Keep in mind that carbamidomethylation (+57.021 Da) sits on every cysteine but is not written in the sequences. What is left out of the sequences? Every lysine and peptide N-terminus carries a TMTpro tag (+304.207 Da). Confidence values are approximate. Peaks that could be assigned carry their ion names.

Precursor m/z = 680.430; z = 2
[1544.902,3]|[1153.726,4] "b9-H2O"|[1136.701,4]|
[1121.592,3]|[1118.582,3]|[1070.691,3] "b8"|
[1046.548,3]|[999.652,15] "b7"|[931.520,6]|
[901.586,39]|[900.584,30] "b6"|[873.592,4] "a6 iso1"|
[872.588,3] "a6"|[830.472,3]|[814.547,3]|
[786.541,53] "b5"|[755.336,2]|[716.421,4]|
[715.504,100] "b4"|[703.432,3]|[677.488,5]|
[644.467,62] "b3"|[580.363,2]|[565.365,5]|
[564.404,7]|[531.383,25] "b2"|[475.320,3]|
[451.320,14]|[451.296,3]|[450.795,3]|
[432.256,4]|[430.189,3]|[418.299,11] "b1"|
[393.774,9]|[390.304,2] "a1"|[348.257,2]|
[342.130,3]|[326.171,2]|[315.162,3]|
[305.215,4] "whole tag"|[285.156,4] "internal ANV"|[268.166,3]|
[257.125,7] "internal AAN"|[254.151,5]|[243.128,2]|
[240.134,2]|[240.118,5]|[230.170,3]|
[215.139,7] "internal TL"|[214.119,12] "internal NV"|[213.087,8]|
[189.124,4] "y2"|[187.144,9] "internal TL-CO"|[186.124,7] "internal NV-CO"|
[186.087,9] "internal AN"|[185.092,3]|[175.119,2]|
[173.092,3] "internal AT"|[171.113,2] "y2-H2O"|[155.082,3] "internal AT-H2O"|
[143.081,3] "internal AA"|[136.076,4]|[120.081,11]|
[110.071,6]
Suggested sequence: LLLAANVATLG
Probability: 99%
Other candidates: none
Modified residues: only the fixed ones | Formula: C56[13C]7H111N13[15N]2O17 | Calculated mass: 1358.8458 Da | Matched intensity: 66% | Cleavages seen: 9 of 10 | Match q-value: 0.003 | Source protein: Neurochondrin (Ncdn, O35095) | Cleavage: one end was not made by the enzyme | Order taken from the database: L10-G11

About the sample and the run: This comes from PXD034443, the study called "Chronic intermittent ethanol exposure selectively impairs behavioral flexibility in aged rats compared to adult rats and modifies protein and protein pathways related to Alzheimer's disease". This one is from Rattus norvegicus. Sample conditions: material: hippocampus; time: young adult (8 weeks old at start); tmt mix: ethanol gavage and water gavage rats; fraction: 22. Proteins were cut into peptides with trypsin. The mass spectrometer was Q Exactive HF.